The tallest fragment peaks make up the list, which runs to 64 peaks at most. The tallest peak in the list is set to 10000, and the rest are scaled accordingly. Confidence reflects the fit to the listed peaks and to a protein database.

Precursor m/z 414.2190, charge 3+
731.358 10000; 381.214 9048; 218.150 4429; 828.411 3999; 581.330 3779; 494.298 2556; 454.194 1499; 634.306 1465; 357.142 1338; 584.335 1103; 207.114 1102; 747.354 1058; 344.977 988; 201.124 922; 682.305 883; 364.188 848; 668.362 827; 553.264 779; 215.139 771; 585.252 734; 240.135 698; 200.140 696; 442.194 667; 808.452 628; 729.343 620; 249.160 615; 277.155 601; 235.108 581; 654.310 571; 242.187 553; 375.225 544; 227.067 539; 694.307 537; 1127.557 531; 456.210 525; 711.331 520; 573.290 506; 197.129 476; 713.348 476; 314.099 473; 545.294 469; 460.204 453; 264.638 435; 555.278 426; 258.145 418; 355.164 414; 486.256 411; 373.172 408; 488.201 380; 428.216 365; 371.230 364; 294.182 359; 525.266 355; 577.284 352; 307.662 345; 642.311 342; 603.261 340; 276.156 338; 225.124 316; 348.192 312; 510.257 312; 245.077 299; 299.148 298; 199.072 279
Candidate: LKEDSSSIYAK
How sure: near certain, 99%
Modifications: none
Elemental formula: C54H89N13O20
Mass error: +0.4 ppm
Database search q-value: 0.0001
Protein's organism: Saccharomyces cerevisiae
Matched peaks:
- y2-H2O, 200.140
- y2-NH3, 201.124
- y2, 218.150
- b2, 242.187
- IYA internal, 348.192
- KED-H2O internal, 355.164
- y3-NH3, 364.188
- b3, 371.230
- KED internal, 373.172
- y3, 381.214
- KEDS internal, 460.204
- b4, 486.256
- y4, 494.298
- a5, 545.294
- b5-H2O, 555.278
- b5, 573.290
- y5, 581.330
- b6-H2O, 642.311
- y6, 668.362
- b7-H2O, 729.343
- b7, 747.354
- y10, 1127.557

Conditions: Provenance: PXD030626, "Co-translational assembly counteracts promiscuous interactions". The sample material stems from Saccharomyces cerevisiae. The study asks whether structural motifs in yeast nucleoporins drive co-translational assembly of nuclear pore subcomplexes. Quantitative mass spectrometry of StrepII-tagged Nsp1 pull-downs compared complex composition between Nup57 wild-type and Nup57 mutant strains (alpha-beta domain deletion and CCS1 chimeras with Nup82). Sample details: material: affinity pull-down eluate. Digestion protease: trypsin. These spectra were measured on Orbitrap Fusion Lumos. Note that fragments of known charge are reported as if singly charged.